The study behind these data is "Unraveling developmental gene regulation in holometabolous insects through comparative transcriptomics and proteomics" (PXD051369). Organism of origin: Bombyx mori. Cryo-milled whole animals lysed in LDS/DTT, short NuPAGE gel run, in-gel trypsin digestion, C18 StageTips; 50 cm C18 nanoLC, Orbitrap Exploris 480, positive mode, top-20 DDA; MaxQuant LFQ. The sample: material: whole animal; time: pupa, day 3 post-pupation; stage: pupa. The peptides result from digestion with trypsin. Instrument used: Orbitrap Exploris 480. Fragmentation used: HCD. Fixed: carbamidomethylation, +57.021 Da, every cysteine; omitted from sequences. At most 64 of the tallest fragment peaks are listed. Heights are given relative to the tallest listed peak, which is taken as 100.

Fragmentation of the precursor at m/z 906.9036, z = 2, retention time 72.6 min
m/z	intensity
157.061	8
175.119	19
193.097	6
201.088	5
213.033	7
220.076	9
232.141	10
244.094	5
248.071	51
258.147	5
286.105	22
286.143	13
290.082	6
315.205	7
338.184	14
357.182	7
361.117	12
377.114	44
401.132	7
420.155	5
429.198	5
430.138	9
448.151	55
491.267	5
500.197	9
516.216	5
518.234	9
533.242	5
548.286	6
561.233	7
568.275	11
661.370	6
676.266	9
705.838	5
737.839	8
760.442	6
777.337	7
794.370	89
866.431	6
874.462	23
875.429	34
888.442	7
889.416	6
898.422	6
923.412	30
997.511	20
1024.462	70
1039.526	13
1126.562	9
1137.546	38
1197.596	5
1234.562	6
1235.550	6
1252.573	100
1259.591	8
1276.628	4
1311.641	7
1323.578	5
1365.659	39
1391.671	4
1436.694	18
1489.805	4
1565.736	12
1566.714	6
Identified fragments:
175.12 y1
338.18 y2
568.28 y4
794.37 y6
923.41 y7
1024.46 y8
1137.55 y9
1252.57 y10
1365.66 y11
1436.69 y12
1565.74 y13
248.07 b2
377.11 b3
448.15 b4
561.23 b5
676.27 b6
777.34 y6-NH3
1234.56 y10-H2O
1235.55 y10-NH3
430.14 b4-H2O
220.08 a2
420.16 a4
533.24 a5
201.09 int(EA)
290.08 int(CE)
361.12 int(CEA)
429.20 int(EAID)
Candidate sequences:
#1 SCEAIDLTEPETEYR (99%)
Modified residues: only the fixed ones | Molecular formula: C75H117N19O31S | Error: +2.4 ppm | Explained intensity: 68% | Source protein: Coatomer subunit gamma (copg1, Q9NKX3) | Observed mass: 1811.793 Da